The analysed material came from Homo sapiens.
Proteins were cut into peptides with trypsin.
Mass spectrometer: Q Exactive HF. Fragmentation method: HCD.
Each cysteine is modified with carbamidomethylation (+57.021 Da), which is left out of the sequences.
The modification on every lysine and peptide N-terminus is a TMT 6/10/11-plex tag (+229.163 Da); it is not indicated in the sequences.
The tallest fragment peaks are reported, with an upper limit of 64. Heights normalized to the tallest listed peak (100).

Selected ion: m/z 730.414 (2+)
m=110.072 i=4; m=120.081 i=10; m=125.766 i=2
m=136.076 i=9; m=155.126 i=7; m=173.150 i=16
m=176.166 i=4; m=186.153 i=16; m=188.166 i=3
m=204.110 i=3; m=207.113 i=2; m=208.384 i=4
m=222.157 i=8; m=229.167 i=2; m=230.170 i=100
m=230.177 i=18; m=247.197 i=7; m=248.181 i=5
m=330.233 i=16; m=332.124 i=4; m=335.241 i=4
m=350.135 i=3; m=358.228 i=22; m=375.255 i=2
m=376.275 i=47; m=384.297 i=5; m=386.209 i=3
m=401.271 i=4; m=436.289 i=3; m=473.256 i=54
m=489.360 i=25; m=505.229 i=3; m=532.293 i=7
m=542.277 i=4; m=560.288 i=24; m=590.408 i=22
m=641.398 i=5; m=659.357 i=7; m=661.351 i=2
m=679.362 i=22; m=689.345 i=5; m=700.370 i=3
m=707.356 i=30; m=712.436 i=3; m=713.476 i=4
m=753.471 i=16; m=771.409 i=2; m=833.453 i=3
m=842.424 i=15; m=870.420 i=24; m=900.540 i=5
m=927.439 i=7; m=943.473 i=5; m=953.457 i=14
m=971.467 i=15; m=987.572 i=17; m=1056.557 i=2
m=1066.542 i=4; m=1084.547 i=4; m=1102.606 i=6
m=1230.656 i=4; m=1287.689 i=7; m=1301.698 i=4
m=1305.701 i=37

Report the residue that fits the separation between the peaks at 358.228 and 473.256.
A gap of 115.028 fits aspartate (D), residue mass 115.027.

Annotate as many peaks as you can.
- y1 +K, 376.275
- y2 +L, 489.360
- y3 +T, 590.408
- y4 +Y, 753.471
- y5 +F, 900.540
- y6 +S, 987.572
- y7 +D, 1102.606
- b1 +Q, 358.228
- b2 +D, 473.256
- b3 +S, 560.288
- b4 +F, 707.356
- b5 +Y, 870.420
- b6 +T, 971.467
- b7 +L, 1084.547
- b3-H2O, 542.277
- b4-H2O, 689.345
- b6-H2O, 953.457
- b7-H2O, 1066.542
- a1, 330.233
- a3, 532.293
- a4, 679.362
- a5, 842.424
- a6, 943.473
- a7, 1056.557
- internal DSF-H2O, 332.124
- internal DSF, 350.135
- imm F, 120.081
- imm Y, 136.076
- intact tag, 230.170

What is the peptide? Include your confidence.
QDSFYTLK (99%)

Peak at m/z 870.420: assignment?
mz=870.420; ion=b5; description=the first 5 residues (QDSFY), charge 1+

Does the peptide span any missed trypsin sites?
Missed cleavages: none.